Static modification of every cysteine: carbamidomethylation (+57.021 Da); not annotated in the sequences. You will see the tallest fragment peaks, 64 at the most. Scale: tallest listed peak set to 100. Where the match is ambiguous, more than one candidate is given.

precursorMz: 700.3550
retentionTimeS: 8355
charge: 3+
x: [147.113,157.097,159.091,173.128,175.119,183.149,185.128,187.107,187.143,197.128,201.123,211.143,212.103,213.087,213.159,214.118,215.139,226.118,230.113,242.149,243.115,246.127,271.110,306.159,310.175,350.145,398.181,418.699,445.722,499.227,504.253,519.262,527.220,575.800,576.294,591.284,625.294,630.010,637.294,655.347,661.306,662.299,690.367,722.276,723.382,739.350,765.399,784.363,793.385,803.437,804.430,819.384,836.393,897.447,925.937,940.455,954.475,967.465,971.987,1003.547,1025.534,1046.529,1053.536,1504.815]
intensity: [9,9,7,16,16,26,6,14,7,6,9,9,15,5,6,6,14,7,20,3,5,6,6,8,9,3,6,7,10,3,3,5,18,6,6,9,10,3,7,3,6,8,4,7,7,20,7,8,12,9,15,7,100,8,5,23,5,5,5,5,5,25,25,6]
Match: GVSSPDHIFLPIPNWEYK
Assignment confidence: 0.99
Mods: none
Formula: C100H143N23O27
Precursor mass error: -4.4 ppm
Bond coverage: 9 of 17
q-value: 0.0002
Source protein: Integrin alpha-V (Itgav, P43406)
Organism: Mus musculus
Observed mass: 2098.043 Da
Stretches of unproven order: G1-V2, S3-I8, P13-N14, W15-E16
Marked peaks: 147.113: y1, 157.097: b2, 159.091: W immonium, 183.149: int. LP-CO, 187.107: int. VS, 211.143: int. LP, 212.103: int. PN, 213.087: int. PD, 226.118: b3-H2O, 310.175: y2, 350.145: int. PDH, 398.181: int. PNW, 418.699: y6^2+, 575.800: b11^2+, 625.294: y4, 723.382: int. PDHIFL, 793.385: b8, 836.393: y6, 940.455: b9, 971.987: y16^2+, 1025.534: a10, 1046.529: y8, 1053.536: b10

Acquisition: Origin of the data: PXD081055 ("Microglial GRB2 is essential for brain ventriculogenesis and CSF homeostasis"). Derived from Mus musculus. Sample details: material: whole brain; genotype: microglia-specific Grb2 knockout (Cx3cr1-Cre Grb2 fl/fl); health: hydrocephalus. Enzymatic digestion was performed using trypsin. Mass spectrometer: Q Exactive Plus. Fragmentation method: HCD.